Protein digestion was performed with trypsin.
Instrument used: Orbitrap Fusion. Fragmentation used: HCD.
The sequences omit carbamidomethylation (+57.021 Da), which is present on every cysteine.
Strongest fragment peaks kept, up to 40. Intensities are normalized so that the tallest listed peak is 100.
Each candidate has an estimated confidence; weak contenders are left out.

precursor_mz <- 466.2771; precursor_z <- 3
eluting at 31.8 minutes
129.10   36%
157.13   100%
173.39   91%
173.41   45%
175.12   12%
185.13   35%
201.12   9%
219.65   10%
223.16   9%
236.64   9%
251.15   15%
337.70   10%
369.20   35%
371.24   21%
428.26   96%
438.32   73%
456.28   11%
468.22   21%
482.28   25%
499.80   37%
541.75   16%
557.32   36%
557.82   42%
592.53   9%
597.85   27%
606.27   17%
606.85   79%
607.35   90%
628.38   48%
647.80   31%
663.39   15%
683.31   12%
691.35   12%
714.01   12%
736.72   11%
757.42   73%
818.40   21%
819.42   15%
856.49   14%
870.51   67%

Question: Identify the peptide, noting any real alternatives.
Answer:
* ALVDKLESLGPVR (99%)

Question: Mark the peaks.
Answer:
157.13 → a2
175.12 → y1
185.13 → b2
201.12 → int SL
371.24 → y3
428.26 → y4
456.28 → int LVDK
499.80 → y9(2+)
557.32 → y10(2+)
557.82 → y10(2+) isotope
597.85 → y11-H2O(2+)
606.85 → y11(2+)
607.35 → y11(2+) isotope
628.38 → y6
663.39 → y12(2+)
757.42 → y7
856.49 → b8
870.51 → y8

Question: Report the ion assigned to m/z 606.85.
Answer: You are looking at y11(2+) at m/z 606.85, which corresponds to the last 11 residues (VDKLESLGPVR), charge 2+.

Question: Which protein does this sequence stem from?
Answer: Iron-sulfur cluster carrier protein (minD, A0A0D8FSW5), residues 348 to 360.

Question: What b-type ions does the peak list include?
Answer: b2 and b8.

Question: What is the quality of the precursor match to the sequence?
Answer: The deviation from the calculated m/z of 466.2768 is +0.6 ppm.